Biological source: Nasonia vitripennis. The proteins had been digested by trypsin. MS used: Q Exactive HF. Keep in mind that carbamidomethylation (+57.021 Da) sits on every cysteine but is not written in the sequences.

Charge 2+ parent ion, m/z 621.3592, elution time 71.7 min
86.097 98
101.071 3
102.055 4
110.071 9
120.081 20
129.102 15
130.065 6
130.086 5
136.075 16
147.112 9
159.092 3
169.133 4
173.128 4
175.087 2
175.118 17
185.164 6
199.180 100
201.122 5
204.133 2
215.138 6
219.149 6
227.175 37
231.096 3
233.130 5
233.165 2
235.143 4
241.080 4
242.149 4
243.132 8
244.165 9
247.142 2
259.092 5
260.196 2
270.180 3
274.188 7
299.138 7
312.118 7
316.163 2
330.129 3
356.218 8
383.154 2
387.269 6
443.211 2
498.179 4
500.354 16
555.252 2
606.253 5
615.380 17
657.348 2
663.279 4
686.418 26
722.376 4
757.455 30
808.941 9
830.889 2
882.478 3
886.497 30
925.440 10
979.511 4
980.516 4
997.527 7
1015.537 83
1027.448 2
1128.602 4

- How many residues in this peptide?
  The peptide has 11 residues.

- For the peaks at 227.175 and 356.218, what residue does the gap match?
  The spacing of 129.043 matches glutamate (E), whose residue mass is 129.043.

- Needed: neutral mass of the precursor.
  Take the m/z, subtract 1.00728, multiply what remains by 2, and you get 1240.704 Da.

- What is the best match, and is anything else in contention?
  {"LIEEAADLIVR": 0.99}

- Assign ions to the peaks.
  86.097 -> immonium L/I; 102.055 -> immonium E; 175.118 -> y1+; 199.180 -> a2+; 215.138 -> int(IE-CO); 227.175 -> b2+; 231.096 -> int(EE-CO); 241.080 -> int(EE-H2O); 243.132 -> int(IE); 259.092 -> int(EE); 274.188 -> y2+; 312.118 -> int(EEA-H2O); 330.129 -> int(EEA); 356.218 -> b3+; 387.269 -> y3+; 443.211 -> int(IEEA); 500.354 -> y4+; 615.380 -> y5+; 686.418 -> y6+; 757.455 -> y7+; 886.497 -> y8+; 997.527 -> y9-H2O+; 1015.537 -> y9+

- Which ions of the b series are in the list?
  b2 and b3.

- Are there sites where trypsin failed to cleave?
  No.